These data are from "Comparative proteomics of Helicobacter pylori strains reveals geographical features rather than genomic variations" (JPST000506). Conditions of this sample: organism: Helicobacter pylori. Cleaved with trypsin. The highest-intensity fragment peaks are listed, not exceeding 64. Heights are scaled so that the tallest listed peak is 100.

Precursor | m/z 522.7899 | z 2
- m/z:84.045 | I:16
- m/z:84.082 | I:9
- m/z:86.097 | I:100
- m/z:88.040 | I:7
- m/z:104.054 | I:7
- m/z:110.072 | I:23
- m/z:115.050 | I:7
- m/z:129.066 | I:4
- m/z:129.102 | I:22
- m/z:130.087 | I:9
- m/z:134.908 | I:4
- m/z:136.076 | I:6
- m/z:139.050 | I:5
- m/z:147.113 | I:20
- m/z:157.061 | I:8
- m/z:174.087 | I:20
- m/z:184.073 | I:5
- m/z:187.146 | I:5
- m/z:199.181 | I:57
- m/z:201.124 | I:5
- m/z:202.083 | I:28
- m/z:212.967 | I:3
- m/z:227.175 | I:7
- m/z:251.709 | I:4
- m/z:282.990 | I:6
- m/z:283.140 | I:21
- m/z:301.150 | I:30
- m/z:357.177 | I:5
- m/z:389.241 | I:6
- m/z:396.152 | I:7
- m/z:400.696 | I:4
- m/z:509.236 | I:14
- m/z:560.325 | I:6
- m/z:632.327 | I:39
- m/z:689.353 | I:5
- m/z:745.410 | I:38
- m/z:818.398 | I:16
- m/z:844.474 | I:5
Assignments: y1 147.113, y4 560.325, y5 689.353, y6 818.398, b2 227.175, y1-H2O 129.102, y1-NH3 130.087, y6-H2O 2+ 400.696, a2 199.181, internal EEH 396.152, internal LEEH 509.236, immonium E-H2O 84.045, immonium K-NH3 84.082, immonium L/I 86.097, immonium H 110.072, immonium Y 136.076
Proposed peptide: LLEEHLYK (prob. 0.45); alternatively LLEEHIYK (prob. 0.45)
I/L variants: identical fragment masses.
Likely also present: NSVLGGEIEK, charge 2, m/z 523.28; its peaks: b2 202.083, b3 301.150, y3 389.241, y6 632.327, y7 745.410, y8 844.474